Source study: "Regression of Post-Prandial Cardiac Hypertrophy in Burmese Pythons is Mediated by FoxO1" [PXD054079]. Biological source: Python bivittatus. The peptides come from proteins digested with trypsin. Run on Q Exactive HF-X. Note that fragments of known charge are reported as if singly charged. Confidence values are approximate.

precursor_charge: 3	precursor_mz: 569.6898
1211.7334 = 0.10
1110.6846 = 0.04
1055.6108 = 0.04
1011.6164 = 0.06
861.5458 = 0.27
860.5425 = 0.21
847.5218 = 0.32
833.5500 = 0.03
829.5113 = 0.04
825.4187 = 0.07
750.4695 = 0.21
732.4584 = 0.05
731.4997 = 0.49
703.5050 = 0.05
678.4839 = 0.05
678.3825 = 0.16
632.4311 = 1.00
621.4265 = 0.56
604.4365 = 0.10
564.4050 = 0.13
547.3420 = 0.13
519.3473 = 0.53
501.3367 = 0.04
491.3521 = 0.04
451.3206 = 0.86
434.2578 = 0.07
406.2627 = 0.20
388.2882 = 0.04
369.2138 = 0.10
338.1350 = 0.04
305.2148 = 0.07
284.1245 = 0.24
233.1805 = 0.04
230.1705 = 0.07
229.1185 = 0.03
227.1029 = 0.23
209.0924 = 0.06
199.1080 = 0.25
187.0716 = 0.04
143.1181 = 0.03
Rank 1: [TMTpro]-TLLVEPEGIK[TMTpro]
Certainty: 0.99
Calculated monoisotopic mass: 1706.0475 Da
Mass error: +0.0 ppm
Matched intensity: 81%
Protein's organism: Python bivittatus
Measured neutral mass: 1706.048 Da
Order not shown by the fragments: none
Interpreted peaks:
* 632.4311 = b3
* 451.3206 = y1
* 621.4265 = y3
* 519.3473 = b2
* 731.4997 = b4
* 847.5218 = y5
* 199.1080 = internal-EP-CO
* 284.1245 = internal-PEG
* 227.1029 = internal-EP
* 860.5425 = b5
* 750.4695 = y4
* 406.2627 = b1
* 564.4050 = y2
* 604.4365 = a3
* 305.2148 = tag ion
* 209.0924 = internal-EP-H2O
* 732.4584 = y4-H2O
* 703.5050 = a4
* 501.3367 = b2-H2O
* 491.3521 = a2
* 829.5113 = y5-H2O
* 187.0716 = internal-EG
* 229.1185 = internal-VE